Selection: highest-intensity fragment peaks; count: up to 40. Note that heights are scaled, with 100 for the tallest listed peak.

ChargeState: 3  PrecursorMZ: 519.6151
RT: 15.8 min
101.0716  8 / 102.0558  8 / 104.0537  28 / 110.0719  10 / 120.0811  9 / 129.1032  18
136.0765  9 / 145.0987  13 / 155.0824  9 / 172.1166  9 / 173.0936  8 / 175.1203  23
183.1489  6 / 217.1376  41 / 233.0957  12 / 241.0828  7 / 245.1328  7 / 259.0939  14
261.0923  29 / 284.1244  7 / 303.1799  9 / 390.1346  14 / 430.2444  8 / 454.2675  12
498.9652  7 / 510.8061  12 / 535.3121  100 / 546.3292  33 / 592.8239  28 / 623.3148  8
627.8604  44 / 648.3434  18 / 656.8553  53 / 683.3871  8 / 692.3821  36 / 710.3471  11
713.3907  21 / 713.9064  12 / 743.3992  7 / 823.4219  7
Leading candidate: MLQDPIVTQRAER
Chance of being right: 99%
Not ruled out: none
Chemical formula: C65H113N21O21S | Mass error: +6.0 ppm | Explained intensity: 47% | Cleavages seen: 6 of 12 | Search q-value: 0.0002 | Protein match: Endonuclease MutS2 (mutS2, A0A8S0XAJ9) | Protein positions: 183-195 | Organism: Acididesulfobacillus acetoxydans
Fragment annotation:
y(9)²⁺ 535.3121
y(11)²⁺ 656.8553
a(2) 217.1376
y(10)²⁺ 592.8239
imm. M 104.0537
y(1) 175.1203
y(12)²⁺ 713.3907
y(11)-NH3²⁺ 648.3434
y(7)²⁺ 430.2444
imm. Q 101.0716
imm. E 102.0558
b(2) 245.1328

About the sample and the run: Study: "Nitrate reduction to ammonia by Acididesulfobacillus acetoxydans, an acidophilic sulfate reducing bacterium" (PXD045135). The sample was prepared from Acididesulfobacillus acetoxydans. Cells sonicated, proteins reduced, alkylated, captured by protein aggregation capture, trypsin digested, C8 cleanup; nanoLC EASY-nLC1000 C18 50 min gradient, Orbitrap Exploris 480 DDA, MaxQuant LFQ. The sample: strain: DSM 29876; material: cells; medium: anoxic basal medium with glycerol and yeast extract; time: mid-exponential phase; treatment: sulfate as electron acceptor (20 mM sulfate). Proteins were digested with trypsin. Fragmentation by HCD; spectra measured on Orbitrap Exploris 480.